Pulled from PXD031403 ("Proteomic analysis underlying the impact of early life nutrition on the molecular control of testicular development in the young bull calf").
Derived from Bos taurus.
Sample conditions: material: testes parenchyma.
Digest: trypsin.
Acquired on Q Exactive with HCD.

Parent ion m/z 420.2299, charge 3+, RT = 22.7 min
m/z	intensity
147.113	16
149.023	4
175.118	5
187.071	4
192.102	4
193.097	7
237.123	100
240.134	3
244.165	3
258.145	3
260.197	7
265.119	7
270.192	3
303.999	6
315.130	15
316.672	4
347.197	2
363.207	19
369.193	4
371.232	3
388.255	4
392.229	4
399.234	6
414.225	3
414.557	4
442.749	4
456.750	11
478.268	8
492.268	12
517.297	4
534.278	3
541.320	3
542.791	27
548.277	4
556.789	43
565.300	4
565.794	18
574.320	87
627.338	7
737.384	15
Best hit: RLEIDREAEK
Match confidence: 0.99
Mods: none; Molecular formula: C52H91N17O19; Calculated mass: 1257.6677 Da; Precursor error: +0.1 ppm; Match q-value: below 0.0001; Protein match: Leucine-rich repeat-containing protein 59 (LRRC59, Q5E9X4); Residues: 162-171; Taxon: Bos taurus; Observed mass: 1257.668 Da
Labelled peaks:
147.113 → y1
258.145 → y2-H2O
270.192 → b2
316.672 → y5²⁺
347.197 → y3
392.229 → b6²⁺
399.234 → b3
414.225 → precursor-H2O³⁺
414.557 → precursor-NH3³⁺
456.750 → b7²⁺
492.268 → b8²⁺
542.791 → y9-H2O²⁺
548.277 → b9-NH3²⁺
556.789 → b9²⁺
627.338 → b5